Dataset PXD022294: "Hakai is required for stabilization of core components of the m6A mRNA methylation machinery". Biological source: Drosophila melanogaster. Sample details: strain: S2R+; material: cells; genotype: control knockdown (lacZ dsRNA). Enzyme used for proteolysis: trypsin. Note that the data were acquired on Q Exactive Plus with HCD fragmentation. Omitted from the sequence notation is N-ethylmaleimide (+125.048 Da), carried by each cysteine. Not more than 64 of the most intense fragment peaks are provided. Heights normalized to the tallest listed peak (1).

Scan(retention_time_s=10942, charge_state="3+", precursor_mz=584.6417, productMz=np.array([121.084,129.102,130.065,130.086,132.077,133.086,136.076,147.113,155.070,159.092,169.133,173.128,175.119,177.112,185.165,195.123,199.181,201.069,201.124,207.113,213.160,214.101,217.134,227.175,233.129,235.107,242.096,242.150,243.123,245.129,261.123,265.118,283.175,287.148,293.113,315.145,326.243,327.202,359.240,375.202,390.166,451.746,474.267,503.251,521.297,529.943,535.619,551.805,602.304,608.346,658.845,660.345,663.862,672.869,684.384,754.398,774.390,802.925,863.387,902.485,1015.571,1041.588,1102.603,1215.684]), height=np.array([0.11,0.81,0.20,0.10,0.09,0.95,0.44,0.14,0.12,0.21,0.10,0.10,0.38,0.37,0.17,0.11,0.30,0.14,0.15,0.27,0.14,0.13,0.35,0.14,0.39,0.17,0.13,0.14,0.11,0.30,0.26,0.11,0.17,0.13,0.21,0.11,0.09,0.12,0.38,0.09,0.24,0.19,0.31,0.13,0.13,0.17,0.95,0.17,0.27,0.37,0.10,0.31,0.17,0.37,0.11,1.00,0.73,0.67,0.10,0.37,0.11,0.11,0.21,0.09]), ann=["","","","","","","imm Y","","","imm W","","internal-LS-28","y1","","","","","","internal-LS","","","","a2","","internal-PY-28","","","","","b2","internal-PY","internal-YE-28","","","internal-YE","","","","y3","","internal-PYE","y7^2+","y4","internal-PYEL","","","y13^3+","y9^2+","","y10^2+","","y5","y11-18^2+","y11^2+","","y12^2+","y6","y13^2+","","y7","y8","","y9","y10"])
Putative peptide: FPYELSIKNWDAIR, 99%
Modifications: none
Formula: C83H122N20O22
Calculated mass: 1750.9043 Da
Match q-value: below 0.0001
From protein: E3 ubiquitin-protein ligase listerin (Ltn1, Q9VW09)
Protein's organism: Drosophila melanogaster
Measured neutral mass: 1750.903 Da